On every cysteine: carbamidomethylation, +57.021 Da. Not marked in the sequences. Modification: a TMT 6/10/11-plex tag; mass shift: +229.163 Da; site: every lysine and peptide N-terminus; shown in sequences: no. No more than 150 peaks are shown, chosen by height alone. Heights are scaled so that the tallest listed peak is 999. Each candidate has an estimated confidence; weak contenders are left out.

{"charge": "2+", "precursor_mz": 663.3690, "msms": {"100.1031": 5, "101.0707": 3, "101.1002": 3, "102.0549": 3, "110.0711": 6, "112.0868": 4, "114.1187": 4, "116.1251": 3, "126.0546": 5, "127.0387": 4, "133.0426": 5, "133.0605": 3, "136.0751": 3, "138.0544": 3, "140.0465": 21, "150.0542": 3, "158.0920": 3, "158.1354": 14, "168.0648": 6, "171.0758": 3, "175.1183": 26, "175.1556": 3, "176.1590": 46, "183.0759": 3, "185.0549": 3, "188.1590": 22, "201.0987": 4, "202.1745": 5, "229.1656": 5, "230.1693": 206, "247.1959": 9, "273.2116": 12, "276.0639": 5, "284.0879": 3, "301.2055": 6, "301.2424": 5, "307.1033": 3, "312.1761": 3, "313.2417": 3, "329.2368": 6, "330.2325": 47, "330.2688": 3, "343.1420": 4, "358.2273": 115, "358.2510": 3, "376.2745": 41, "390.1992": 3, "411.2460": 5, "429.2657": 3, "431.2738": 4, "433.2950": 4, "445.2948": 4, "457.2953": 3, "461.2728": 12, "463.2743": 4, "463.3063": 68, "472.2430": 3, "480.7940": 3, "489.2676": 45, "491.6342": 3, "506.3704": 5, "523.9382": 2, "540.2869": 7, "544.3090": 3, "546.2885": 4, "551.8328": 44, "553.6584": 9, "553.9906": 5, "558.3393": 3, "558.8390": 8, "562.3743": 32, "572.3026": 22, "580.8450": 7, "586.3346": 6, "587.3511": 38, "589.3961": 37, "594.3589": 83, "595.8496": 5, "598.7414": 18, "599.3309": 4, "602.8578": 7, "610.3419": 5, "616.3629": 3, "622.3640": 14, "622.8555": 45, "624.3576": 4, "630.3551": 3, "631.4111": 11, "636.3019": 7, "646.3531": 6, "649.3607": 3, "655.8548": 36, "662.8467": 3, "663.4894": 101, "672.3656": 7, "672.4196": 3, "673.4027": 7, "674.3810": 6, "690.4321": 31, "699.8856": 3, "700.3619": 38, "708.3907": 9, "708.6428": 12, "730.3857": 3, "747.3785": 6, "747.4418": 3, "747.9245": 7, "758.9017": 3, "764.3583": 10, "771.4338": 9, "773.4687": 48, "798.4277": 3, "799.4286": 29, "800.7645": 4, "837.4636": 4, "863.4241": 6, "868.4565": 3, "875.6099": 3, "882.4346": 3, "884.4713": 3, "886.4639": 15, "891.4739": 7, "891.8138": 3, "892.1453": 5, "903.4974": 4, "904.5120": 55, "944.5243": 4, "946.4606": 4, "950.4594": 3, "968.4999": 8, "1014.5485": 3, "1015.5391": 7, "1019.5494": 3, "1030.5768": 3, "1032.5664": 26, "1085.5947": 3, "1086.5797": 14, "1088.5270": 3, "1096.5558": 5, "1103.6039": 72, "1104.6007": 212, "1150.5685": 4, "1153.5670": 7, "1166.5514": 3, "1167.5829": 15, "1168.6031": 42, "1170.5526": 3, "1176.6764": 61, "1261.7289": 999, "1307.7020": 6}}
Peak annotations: 376.2745 (y1), 463.3063 (y2), 562.3743 (y3), 690.4321 (y4), 837.4636 (y5), 968.4999 (y6), 358.2273 (b1), 489.2676 (b2), 636.3019 (b3), 764.3583 (b4), 863.4241 (b5), 950.4594 (b6), 445.2948 (y2-H2O), 672.4196 (y4-H2O), 673.4027 (y4-NH3), 773.4687 (y5-CH4SO), 904.5120 (y6-CH4SO), 472.2430 (b2-NH3), 572.3026 (b3-CH4SO), 700.3619 (b4-CH4SO), 799.4286 (b5-CH4SO), 886.4639 (b6-CH4SO), 330.2325 (a1), 461.2728 (a2), 101.0707 (Imm-Q), 230.1693 (whole tag)
Top hit: QMM(ox)QVSK - 90%
Modified residues: oxidation on M3
Molecular formula: C50[13C]8H102N12[15N]2O16S2
Monoisotopic mass: 1324.7249 Da
Mass error: -1.1 ppm
Explained intensity: 26%
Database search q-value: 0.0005
Protein match: Uncharacterized protein (NEMVEDRAFT_v1g212, A7SBZ1)
Organism: Nematostella vectensis
Precursor neutral mass: 1324.723 Da
Residues whose order the peaks leave open: none

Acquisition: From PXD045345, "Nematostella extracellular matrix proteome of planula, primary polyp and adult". The sample was prepared from Nematostella vectensis. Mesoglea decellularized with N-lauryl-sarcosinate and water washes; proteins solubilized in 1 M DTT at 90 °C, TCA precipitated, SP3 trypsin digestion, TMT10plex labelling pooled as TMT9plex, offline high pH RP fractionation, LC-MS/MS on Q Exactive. The sample: material: decellularized mesoglea (extracellular matrix). Protease for the digest: trypsin. Mass spectrometer used: Q Exactive.